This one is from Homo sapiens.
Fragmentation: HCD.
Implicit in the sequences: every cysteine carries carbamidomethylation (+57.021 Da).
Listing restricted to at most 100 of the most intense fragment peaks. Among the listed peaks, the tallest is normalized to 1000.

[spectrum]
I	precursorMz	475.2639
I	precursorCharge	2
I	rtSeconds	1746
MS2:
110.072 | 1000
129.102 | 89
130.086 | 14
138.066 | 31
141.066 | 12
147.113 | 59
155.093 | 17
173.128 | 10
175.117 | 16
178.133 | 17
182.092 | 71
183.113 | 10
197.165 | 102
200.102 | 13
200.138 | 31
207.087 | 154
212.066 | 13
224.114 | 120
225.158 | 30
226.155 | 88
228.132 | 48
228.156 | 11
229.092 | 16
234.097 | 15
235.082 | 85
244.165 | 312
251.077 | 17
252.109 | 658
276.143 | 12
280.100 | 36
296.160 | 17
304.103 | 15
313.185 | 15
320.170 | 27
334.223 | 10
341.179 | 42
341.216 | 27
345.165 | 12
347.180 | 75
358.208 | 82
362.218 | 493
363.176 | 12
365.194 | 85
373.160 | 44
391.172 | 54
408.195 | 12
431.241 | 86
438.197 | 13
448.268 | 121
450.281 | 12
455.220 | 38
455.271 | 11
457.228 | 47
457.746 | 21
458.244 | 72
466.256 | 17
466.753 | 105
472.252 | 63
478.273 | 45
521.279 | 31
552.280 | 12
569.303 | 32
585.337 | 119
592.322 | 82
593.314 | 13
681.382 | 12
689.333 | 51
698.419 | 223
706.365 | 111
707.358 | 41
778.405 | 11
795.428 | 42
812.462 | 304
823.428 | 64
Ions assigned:
147.113 → y1 +K
244.165 → y2 +P
358.208 → y3 +N
472.252 → y4 +N
585.337 → y5 +L
698.419 → y6 +L
812.462 → y7 +N
252.109 → b2 +HN
365.194 → b3 +L
478.273 → b4 +L
592.322 → b5 +N
706.365 → b6 +N
129.102 → y1-18
130.086 → y1-17
226.155 → y2-18
341.179 → y3-17
455.220 → y4-17
795.428 → y7-17
234.097 → b2-18
235.082 → b2-17
347.180 → b3-18
689.333 → b6-17
224.114 → a2
450.281 → a4
466.256 → prec-18^2
466.753 → prec-17^2
200.138 → internal NL-28
228.132 → internal NL
229.092 → internal NN
341.216 → internal NLL
110.072 → imm. H
Rank 1: HNLLNNPK (99%)
Modified residues: none
Monoisotopic mass: 948.5141 Da
Backbone bonds with an ion: 7 of 7
Species: Homo sapiens
Neutral mass: 948.513 Da
Order not shown by the fragments: none